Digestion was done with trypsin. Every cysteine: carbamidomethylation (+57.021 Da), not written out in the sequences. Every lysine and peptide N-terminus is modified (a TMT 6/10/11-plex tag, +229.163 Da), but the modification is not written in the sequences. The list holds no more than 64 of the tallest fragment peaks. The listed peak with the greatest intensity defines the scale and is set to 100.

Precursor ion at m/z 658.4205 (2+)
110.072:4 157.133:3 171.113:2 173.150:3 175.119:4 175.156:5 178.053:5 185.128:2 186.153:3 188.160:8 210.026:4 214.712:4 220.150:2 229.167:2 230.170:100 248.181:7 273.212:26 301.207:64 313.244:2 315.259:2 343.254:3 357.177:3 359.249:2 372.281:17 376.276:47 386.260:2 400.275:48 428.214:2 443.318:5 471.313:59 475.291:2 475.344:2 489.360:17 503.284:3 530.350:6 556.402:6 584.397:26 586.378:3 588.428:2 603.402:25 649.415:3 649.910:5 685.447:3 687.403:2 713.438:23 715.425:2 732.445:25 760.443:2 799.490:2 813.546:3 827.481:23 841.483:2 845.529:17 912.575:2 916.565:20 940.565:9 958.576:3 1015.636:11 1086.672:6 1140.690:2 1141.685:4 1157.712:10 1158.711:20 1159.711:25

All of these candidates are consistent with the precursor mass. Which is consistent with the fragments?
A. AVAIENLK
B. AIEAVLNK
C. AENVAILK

Answer: A

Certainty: very high, 99%
Ion assignments: int. AI-CO at 157.133, int. VA at 171.113, int. AI at 185.128, whole tag at 230.170, a1 at 273.212, b1 at 301.207, int. IEN at 357.177, y1-NH3 at 359.249, a2 at 372.281, y1 at 376.276, b2 at 400.275, int. AIEN at 428.214, a3 at 443.318, b3 at 471.313, y2 at 489.360, a4 at 556.402, b4 at 584.397, y3-NH3 at 586.378, y3 at 603.402, precursor-H2O(2+) at 649.415, precursor-NH3(2+) at 649.910, a5 at 685.447, b5 at 713.438, y4-NH3 at 715.425, y4 at 732.445, a6 at 799.490, b6 at 827.481, y5 at 845.529, a7 at 912.575, y6 at 916.565, b7 at 940.565, y7 at 1015.636